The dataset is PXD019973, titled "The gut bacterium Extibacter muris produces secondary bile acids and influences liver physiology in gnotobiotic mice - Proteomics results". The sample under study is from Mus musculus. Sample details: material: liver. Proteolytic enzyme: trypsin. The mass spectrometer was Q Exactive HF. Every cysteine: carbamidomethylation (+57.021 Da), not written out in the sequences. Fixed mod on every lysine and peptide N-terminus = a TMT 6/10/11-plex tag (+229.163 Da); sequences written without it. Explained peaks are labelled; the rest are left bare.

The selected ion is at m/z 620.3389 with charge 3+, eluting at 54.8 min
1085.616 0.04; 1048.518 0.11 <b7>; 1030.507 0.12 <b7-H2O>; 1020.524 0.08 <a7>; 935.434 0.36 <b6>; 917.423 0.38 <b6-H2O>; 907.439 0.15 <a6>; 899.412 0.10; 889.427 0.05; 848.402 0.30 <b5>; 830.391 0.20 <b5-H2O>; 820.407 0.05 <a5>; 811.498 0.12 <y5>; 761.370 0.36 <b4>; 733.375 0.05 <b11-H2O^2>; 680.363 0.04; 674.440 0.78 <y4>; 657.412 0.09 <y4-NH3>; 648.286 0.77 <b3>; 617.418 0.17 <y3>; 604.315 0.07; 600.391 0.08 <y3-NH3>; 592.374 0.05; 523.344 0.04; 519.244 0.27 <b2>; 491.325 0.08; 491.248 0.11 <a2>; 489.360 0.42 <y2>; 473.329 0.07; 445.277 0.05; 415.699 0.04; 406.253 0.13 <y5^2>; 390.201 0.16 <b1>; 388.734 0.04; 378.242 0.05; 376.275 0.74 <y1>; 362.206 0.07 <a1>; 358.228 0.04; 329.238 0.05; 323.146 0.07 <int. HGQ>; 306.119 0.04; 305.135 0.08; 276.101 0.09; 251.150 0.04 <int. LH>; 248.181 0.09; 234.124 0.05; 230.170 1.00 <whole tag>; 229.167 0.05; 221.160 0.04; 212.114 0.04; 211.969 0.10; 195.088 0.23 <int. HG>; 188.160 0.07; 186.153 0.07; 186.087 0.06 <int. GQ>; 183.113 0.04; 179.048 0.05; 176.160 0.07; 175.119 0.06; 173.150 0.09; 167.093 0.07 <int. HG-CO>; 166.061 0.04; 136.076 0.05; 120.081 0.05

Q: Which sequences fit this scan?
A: CEELSSLHGQLK - 99%

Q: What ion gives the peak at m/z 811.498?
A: It is y5 at m/z 811.498: the last 5 residues (HGQLK), charge 1+.